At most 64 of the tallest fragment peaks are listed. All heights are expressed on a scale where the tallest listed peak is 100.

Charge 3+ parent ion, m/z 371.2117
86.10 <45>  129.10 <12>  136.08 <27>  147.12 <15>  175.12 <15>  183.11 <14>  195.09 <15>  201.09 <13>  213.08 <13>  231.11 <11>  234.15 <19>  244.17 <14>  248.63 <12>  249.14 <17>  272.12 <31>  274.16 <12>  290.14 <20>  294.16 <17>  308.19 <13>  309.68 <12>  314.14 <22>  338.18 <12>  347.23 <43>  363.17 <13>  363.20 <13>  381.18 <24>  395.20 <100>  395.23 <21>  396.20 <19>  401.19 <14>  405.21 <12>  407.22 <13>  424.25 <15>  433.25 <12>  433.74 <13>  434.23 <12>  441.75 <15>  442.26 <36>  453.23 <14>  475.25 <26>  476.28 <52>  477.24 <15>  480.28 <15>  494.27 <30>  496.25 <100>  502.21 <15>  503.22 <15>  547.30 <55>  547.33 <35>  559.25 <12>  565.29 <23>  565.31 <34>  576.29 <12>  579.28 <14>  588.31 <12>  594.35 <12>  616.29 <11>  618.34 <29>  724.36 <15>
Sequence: GHVSLAAELSK
P(correct): 0.90
Modifications: none
Calculated mass: 1110.6033 Da
Matched intensity: 31%
Backbone bonds with an ion: 8 of 10
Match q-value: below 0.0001
Protein: E3 SUMO-protein ligase RanBP2 (RANBP2, P49792)
Measured neutral mass: 1110.613 Da
Order taken from the database: G1-H2, S4-L5
Ions assigned:
86.10 imm. L/I
129.10 y1-18
147.12 y1
195.09 b2
234.15 y2
274.16 y5^2
294.16 b3
309.68 y6^2
347.23 y3
363.17 b4-18
476.28 y4
494.27 b5
547.30 y5
565.31 b6
618.34 y6

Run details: The specimen is from Homo sapiens. Raw data were re-searched with three search engines and a combined score under target-decoy FDR control. Runs are repeated analyses of the same fibroblast line, with no experimental groups. The enzyme used for digestion was trypsin. The instrument used was TripleTOF 5600.